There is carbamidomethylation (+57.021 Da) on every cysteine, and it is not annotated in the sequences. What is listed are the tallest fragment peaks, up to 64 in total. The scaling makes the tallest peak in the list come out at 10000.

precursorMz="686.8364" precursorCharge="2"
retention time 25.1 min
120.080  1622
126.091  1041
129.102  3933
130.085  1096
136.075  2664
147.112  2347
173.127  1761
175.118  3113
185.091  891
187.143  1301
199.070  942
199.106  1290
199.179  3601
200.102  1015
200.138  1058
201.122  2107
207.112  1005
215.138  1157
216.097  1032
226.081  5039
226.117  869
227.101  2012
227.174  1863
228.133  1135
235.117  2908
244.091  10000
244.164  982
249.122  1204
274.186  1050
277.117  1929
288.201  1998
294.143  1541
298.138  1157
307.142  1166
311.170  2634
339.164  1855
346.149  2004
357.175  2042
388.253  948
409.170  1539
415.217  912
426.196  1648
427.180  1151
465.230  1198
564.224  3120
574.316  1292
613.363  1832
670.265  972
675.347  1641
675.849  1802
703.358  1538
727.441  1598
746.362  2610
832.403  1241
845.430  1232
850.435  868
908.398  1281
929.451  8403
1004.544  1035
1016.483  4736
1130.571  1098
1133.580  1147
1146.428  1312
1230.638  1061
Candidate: ENISPEEADQIK
Reliability: 0.99
Could also be: none found
Monoisotopic mass: 1371.6518 Da
Explained intensity: 41%
Backbone bonds with an ion: 8 of 11
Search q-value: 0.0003
Order not fixed by the main ion series: E1-N2, A8-D9, Q10-I11
Identified fragments: 244.091 b2; 929.451 y8; 226.081 b2-H2O; 1016.483 y9; 129.102 y1-H2O; 147.112 y1; 357.175 b3; 339.164 b3-H2O; 426.196 b4-H2O; 703.358 y6; 574.316 y5; 832.403 y7; 465.230 y8^2+; 427.180 b4-NH3; 130.085 y1-NH3; 216.097 a2; 670.265 internal PEEADQ; 388.253 y3

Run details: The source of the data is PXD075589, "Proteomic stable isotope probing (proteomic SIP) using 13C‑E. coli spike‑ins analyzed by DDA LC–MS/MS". Proteolysis was carried out with trypsin. The peptide ions were fragmented by HCD; the mass spectrometer was Orbitrap Fusion.